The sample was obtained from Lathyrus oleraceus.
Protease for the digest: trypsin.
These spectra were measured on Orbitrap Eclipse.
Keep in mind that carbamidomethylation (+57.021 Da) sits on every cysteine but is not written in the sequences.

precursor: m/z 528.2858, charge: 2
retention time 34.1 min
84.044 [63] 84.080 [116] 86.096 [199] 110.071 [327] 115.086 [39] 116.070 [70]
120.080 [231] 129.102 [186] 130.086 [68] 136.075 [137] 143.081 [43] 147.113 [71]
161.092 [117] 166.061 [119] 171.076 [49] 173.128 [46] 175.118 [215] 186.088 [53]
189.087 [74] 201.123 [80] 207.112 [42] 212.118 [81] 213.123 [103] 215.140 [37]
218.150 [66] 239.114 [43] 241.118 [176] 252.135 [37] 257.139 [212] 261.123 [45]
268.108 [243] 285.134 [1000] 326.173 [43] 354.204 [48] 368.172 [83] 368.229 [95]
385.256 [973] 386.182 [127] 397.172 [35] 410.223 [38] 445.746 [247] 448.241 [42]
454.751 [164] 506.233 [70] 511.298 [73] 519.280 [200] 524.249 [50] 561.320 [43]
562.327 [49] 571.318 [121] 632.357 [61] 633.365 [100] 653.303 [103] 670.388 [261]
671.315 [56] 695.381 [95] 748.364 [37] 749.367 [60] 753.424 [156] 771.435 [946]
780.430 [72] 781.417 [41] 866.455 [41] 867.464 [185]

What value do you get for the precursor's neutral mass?
It comes to 1054.557 Da, via (m/z − 1.00728) × 2.

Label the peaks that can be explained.
86.096	imm L/I
110.071	imm H
120.080	imm F
173.128	int(TV-CO)
175.118	y1
201.123	int(TV)
239.114	int(HT)
257.139	a2
285.134	b2
326.173	int(DPL)
368.172	b3-H2O
368.229	y3-NH3
385.256	y3
386.182	b3
445.746	y8-H2O^2
454.751	y8^2
519.280	precursor-H2O^2
571.318	y5
653.303	b6-H2O
670.388	y6
671.315	b6
753.424	y7-H2O
771.435	y7

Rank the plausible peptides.
FHTVADPLR [confident]

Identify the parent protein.
Amine oxidase domain-containing protein (KIW84_015059, A0A9D5BPR0, Pisum sativum), residues 132 to 140.

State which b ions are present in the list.
b2, b3 and b6.

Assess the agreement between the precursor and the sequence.
Calc. m/z 528.2853, error +1.0 ppm.

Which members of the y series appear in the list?
y1, y3, y5, y6, y7 and y8.